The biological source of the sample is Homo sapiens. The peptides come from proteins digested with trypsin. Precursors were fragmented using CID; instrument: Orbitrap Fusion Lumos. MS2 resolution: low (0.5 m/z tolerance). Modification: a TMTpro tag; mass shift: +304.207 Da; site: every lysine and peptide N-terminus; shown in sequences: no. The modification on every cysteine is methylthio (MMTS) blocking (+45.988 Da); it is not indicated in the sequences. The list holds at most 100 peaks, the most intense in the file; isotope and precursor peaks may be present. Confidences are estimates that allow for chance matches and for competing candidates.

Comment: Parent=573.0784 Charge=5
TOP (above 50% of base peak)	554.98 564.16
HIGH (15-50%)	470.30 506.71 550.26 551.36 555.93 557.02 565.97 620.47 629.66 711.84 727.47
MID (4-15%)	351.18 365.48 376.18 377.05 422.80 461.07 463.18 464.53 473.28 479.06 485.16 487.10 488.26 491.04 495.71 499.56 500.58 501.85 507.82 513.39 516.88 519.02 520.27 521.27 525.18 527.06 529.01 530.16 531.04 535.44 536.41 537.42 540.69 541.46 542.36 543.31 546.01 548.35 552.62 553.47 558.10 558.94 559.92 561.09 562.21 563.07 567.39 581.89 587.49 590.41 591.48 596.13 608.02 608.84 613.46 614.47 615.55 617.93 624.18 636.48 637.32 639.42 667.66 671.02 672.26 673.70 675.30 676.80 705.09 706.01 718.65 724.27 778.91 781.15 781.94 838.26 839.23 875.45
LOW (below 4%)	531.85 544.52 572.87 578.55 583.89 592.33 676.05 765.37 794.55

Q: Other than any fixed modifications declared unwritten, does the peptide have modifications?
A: No modifications to list.

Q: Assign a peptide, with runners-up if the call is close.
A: VSTHDQELGHLNNHHGGSSSSGGSR (99%)

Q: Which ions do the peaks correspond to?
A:
564.16	a3
551.36	b7^2
550.26	y6
727.47	y15^2
636.48	b9^2
838.26	y10
671.02	y14^2
376.18	y4
705.09	b10^2
463.18	y5
422.80	b5^2
781.15	y9
839.23	y10 13C
724.27	y8

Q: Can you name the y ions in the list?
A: y4, y5, y6, y8, y9, y10, y14 and y15.

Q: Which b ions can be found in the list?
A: b5, b7, b9 and b10.